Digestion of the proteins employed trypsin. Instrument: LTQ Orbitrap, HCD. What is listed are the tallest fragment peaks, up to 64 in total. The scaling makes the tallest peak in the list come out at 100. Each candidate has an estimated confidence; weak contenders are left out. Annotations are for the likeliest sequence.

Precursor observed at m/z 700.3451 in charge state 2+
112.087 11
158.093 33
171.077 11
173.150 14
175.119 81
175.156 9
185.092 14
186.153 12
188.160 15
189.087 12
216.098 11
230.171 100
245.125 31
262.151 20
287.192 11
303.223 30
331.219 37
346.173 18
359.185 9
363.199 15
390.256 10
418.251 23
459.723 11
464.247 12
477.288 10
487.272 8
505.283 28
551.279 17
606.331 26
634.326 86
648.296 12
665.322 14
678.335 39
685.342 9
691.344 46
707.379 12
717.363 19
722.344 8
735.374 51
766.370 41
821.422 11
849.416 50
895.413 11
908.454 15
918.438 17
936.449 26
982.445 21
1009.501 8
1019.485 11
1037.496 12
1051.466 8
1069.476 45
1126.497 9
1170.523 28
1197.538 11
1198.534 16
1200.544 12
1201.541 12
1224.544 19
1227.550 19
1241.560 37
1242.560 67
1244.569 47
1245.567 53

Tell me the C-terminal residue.
It is arginine (R).

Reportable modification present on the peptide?
Yes, modified as follows: a TMT 6/10/11-plex tag on the N-terminus.

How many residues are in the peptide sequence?
The peptide has 11 residues.

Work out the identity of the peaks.
175.119 y1 +R, 262.151 y2 +S, 363.199 y3 +T, 464.247 y4 +T, 551.279 y5 +S, 665.322 y6 +N, 766.370 y7 +T, 895.413 y8 +E, 982.445 y9 +S, 1069.476 y10 +S, 331.219 b1 +(+229.16)-T, 418.251 b2 +S, 505.283 b3 +S, 634.326 b4 +E, 735.374 b5 +T, 849.416 b6 +N, 936.449 b7 +S, 1037.496 b8 +T, 158.093 y1-NH3, 245.125 y2-NH3, 346.173 y3-NH3, 648.296 y6-NH3, 1051.466 y10-H2O, 487.272 b3-H2O, 717.363 b5-H2O, 918.438 b7-H2O, 1019.485 b8-H2O, 303.223 a1, 390.256 a2, 477.288 a3, 606.331 a4, 707.379 a5, 821.422 a6, 908.454 a7, 1009.501 a8, 691.344 prec-H2O 2+, 171.077 int(ST-H2O), 189.087 int(ST), 216.098 int(TN), 112.087 imm R-NH3, 230.171 tag ion

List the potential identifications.
* (+229.16)-TSSETNSTTSR, near certain, 99%

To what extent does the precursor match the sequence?
The calculated value is m/z 700.3468, and the resulting error is -2.4 ppm.

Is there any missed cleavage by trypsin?
No.

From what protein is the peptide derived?
Biorientation of chromosomes in cell division protein 1-like 1 (BOD1L1, Q8NFC6, Homo sapiens), residues 2824 to 2834.